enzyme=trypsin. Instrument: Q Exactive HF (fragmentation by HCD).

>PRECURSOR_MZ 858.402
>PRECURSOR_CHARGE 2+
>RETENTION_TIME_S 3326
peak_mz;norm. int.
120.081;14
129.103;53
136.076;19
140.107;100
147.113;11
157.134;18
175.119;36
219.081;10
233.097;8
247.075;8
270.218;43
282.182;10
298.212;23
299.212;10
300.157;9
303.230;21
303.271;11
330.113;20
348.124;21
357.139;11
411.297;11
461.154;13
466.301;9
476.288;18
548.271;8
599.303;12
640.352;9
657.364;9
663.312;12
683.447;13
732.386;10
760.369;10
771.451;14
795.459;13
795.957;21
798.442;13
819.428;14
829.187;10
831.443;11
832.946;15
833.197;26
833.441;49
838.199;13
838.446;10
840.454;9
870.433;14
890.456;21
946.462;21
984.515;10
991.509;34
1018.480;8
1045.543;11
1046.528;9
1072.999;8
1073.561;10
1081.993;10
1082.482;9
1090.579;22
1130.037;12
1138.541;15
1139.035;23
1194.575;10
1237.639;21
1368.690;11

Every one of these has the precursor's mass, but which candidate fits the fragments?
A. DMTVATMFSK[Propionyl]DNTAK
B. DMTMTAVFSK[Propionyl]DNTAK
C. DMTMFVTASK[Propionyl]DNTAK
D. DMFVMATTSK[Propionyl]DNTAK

Best fit: C

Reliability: probable
Peak annotations: 120.081 = imm. F, 129.103 = y1-H2O, 147.113 = y1, 219.081 = a2, 247.075 = b2, 330.113 = b3-H2O, 348.124 = b3, 461.154 = b4-H2O, 548.271 = y5, 732.386 = y6, 819.428 = y7, 890.456 = y8, 991.509 = y9, 1073.561 = y10-NH3, 1090.579 = y10, 1237.639 = y11, 1368.690 = y12